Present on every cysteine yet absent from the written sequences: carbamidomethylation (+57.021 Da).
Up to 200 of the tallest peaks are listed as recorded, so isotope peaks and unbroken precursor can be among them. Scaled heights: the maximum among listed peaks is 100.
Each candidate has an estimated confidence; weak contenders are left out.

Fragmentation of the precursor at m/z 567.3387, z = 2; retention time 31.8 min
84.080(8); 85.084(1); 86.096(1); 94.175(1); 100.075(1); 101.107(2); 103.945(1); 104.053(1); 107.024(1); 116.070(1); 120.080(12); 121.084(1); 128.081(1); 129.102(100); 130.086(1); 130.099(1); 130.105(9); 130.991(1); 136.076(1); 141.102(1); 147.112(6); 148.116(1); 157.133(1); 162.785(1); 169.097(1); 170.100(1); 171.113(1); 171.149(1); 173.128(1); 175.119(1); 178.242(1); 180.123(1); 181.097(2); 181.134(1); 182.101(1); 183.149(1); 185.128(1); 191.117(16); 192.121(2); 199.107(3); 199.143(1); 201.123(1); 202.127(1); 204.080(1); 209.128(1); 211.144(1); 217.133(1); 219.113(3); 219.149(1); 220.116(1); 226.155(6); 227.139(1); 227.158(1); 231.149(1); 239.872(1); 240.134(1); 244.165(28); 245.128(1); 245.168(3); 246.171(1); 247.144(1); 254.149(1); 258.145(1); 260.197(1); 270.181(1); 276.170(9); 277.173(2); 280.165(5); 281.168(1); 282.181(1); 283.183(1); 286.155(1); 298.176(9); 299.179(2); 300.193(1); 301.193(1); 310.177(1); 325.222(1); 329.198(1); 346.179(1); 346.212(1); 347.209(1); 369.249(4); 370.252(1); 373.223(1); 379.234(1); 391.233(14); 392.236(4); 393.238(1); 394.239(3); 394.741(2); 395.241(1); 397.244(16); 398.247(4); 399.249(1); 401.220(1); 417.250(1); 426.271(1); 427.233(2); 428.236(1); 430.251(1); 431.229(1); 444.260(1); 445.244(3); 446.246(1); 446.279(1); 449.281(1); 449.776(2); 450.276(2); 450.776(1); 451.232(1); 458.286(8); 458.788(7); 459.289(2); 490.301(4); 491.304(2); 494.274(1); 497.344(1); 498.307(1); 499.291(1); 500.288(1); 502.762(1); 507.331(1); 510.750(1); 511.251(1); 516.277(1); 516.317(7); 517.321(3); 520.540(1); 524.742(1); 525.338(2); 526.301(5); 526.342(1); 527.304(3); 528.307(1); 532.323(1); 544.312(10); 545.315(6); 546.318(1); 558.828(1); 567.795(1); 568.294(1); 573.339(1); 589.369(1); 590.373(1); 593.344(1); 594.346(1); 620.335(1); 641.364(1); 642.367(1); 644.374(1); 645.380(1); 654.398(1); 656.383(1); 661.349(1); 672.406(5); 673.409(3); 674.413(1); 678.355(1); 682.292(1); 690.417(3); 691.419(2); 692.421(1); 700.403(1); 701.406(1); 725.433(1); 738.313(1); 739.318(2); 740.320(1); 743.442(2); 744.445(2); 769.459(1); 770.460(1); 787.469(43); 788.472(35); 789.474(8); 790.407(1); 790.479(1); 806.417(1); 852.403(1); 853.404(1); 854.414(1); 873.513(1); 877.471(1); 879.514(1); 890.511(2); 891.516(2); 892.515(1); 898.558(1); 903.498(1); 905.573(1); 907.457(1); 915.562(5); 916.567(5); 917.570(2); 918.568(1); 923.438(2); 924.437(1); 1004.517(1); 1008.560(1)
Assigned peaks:
imm(K-NH3)	84.080
imm(K-NH3) 13C	85.084
imm(K)	101.107
imm(F)	120.080
imm(F) 13C	121.084
y(1)-H2O	129.102
y(1)-NH3	130.086
y(1)-H2O 13C	130.105
y(1)	147.112
y(1) 13C	148.116
int PT-CO	171.113
int VV-CO	171.149
int TV-CO	173.128
int PT-H2O	181.097
int PT-H2O 13C	182.101
a(2)	191.117
a(2) 13C	192.121
int PT	199.107
int VV	199.143
int TV	201.123
int FP-CO	217.133
b(2)	219.113
int VF-CO	219.149
b(2) 13C	220.116
y(2)-H2O	226.155
y(2)-NH3	227.139
y(2)-H2O 13C	227.158
y(2)	244.165
int FP	245.128
y(2) 13C	245.168
y(2) 13C2	246.171
int VF	247.144
int FK	276.170
int FK 13C	277.173
int PTV-H2O	280.165
int PTV-H2O 13C	281.168
int TVV-H2O	282.181
int PTV	298.176
int PTV 13C	299.179
int TVV	300.193
b(3)-H2O	329.198
int VVF	346.212
b(3)	347.209
y(3)-H2O	373.223
y(3)	391.233
y(3) 13C	392.236
y(3) 13C2	393.238
y(7)++	394.239
y(7)++ 13C	394.741
y(7)++ 13C2	395.241
int PTVV	397.244
int PTVV 13C	398.247
int PTVV 13C2	399.249
int KPTV	426.271
b(4)-NH3	427.233
b(4)-NH3 13C	428.236
b(4)	444.260
y(8)-H2O++	449.281
y(8)-NH3++	449.776
y(8)-NH3++ 13C	450.276
y(8)-NH3++ 13C2	450.776
y(8)++	458.286
y(8)++ 13C	458.788
y(8)++ 13C2	459.289
y(4)	490.301
y(4) 13C	491.304
int PTVVF	544.312
int PTVVF 13C	545.315
int PTVVF 13C2	546.318
parent-NH3++	558.828
y(5)	589.369
y(5) 13C	590.373
int PTVVFP	641.364
int PTVVFP 13C	642.367
b(6)	644.374
b(6) 13C	645.380
y(6)-H2O	672.406
y(6)-H2O 13C	673.409
y(6)-H2O 13C2	674.413
y(6)	690.417
y(6) 13C	691.419
y(6) 13C2	692.421
b(7)-H2O	725.433
b(7)	743.442
b(7) 13C	744.445
y(7)-H2O	769.459
y(7)-H2O 13C	770.460
y(7)	787.469
y(7) 13C	788.472
y(7) 13C2	789.474
y(7) 13C3	790.479
b(8)	890.511
y(8)	915.562
y(8) 13C	916.567
y(8) 13C2	917.570
y(8) 13C3	918.568
Top candidate: AFKPTVVFPK
Probability: 99%
Modifications: none
Chemical formula: C57H88N12O12
Mass error: -1.4 ppm
Backbone bonds with an ion: 8 of 9
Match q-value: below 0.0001
Taxon: Prevotella intermedia
Order not shown by the fragments: A1-F2
Probable co-eluting peptide: MPTQFENIR, 2+, precursor 568.28. Ions: y(1) 175.119, y(5) 678.355, y(6) 806.417, y(7) 907.457, y(8) 1004.517

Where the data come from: The sample under study is from Prevotella intermedia ATCC 25611 = DSM 20706. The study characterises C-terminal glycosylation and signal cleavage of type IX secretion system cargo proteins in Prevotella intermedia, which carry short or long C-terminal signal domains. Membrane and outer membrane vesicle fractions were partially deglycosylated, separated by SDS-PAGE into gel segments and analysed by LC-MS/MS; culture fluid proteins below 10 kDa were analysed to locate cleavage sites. Recorded for this sample: strain: ATCC 25611; medium: brain-heart infusion and tryptic soy broth with hemin, vitamin K and cysteine; time: 24 h growth. Proteolysis was carried out with trypsin. The measurements were made on Orbitrap Fusion Lumos.